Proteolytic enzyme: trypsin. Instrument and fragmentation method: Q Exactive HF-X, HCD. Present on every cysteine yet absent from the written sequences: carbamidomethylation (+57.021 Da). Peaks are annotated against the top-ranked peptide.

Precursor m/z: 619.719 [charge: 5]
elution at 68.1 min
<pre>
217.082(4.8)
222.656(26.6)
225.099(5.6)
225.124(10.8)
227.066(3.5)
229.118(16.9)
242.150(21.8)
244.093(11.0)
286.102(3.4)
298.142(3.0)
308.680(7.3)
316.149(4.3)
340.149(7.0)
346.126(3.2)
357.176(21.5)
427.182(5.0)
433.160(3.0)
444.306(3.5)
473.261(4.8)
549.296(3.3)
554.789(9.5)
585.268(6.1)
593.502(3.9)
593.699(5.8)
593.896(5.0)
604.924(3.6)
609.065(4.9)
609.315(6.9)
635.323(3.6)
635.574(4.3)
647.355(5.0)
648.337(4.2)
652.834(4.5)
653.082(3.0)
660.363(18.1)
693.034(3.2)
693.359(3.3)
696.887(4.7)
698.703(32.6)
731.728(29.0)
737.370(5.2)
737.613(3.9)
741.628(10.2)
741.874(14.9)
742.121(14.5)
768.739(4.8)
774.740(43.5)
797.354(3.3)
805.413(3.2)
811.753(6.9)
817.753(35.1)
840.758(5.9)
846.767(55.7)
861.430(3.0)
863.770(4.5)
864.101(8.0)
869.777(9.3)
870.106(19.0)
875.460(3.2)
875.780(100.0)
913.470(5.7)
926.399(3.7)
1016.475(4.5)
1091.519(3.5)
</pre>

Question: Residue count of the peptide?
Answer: It contains 27 residues.

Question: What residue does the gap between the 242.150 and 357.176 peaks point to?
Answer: It works out to 115.026, which fits aspartate (D) (residue mass 115.027).

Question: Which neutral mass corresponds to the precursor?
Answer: 3093.559 Da. Working: subtract the proton mass 1.00728 from the m/z, then multiply by 5.

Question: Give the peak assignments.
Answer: y3 +LRR = 444.306 | y3++ = 222.656 | y5++ +GD = 308.680 | y8++ +TVE = 473.261 | y9++ +Y = 554.789 | y11++ +GK = 647.355 | y12++ +V = 696.887 | y17+++ = 660.363 | y18+++ +D = 698.703 | y21+++ +DEL = 817.753 | y22+++ +S = 846.767 | y23+++ +S = 875.780 | y24+++ +L = 913.470 | b2 +IQ = 242.150 | b3 +D = 357.176 | b2-NH3 = 225.124 | b3-NH3 = 340.149 | internal-DT = 217.082 | internal-DL = 229.118 | internal-QD = 244.093 | internal-DLS-H2O = 298.142 | internal-DLS = 316.149

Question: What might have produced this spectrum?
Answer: IQDLSSDELDTLRSEVGKYTVEGDLRR
Probability correct: 99%

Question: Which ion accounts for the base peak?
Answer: m/z 875.780 is identified as y23+++, representing the last 23 residues (SSDELDTLRSEVGKYTVEGDLRR), charge 3+.

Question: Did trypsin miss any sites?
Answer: 3, namely after R13, K18 and R26.